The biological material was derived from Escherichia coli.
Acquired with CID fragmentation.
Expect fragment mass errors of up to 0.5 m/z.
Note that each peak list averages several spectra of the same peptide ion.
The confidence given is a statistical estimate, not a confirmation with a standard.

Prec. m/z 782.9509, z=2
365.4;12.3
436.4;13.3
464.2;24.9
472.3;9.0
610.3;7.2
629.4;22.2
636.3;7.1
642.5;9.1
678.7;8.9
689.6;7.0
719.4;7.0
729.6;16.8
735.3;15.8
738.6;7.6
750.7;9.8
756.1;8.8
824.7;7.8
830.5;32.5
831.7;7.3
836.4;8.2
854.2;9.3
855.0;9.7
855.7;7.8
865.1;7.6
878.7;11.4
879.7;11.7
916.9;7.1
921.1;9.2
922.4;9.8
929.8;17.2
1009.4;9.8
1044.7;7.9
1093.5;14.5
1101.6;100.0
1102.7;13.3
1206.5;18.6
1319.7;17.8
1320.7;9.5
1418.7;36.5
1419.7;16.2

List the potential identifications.
Q[-17.0265]PVGVGDVTSGLLLVK [0.99]

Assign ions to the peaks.
464.2 [b5], 472.3 [y4], 629.4 [y13++], 636.3 [b7], 642.5 [y6], 729.6 [y7], 735.3 [b8], 830.5 [y8], 836.4 [b9], 1044.7 [y10], 1093.5 [b12], 1101.6 [y11], 1102.7 [y11 isotope], 1206.5 [b13], 1319.7 [b14], 1320.7 [b14 isotope], 1418.7 [b15], 1419.7 [b15 isotope]